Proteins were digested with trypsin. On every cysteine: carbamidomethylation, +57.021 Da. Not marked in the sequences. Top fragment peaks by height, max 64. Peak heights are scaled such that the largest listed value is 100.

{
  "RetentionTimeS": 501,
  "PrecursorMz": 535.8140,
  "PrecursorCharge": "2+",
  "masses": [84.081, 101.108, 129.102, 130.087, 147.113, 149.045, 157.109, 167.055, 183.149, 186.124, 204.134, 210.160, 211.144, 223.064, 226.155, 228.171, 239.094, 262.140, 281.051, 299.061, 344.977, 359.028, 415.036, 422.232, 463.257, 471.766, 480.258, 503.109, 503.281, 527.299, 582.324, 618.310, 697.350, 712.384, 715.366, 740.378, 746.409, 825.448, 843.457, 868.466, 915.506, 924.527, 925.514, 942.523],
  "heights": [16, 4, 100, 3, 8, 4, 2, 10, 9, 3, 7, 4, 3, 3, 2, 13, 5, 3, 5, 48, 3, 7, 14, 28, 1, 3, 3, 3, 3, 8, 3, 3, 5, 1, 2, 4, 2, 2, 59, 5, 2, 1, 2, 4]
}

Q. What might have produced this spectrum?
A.
1. KVPKDQIDK (99%)

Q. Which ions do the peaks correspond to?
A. y1 +K 147.113; y2 +D 262.140; y4 +QI 503.281; y5 +D 618.310; y6 +K 746.409; y7 +P 843.457; y7++ 422.232; y8 +V 942.523; y8++ 471.766; b2 +KV 228.171; y1-H2O 129.102; y1-NH3 130.087; y7-H2O 825.448; y8-NH3++ 463.257; b2-H2O 210.160; b2-NH3 211.144; a1 101.108; p-NH3++ 527.299; int(PKDQI) 582.324; int(PKDQID) 697.350; K-NH3 immonium 84.081

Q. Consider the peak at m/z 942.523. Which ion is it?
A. m/z: 942.523 | Ion: y8 | Description: the last 8 residues (VPKDQIDK), charge 1+

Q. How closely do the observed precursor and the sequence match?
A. The calculated m/z equals 535.8139; accordingly, the error equals +0.3 ppm.

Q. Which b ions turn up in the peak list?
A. b2.

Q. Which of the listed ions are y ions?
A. y1, y2, y4, y5, y6, y7 and y8.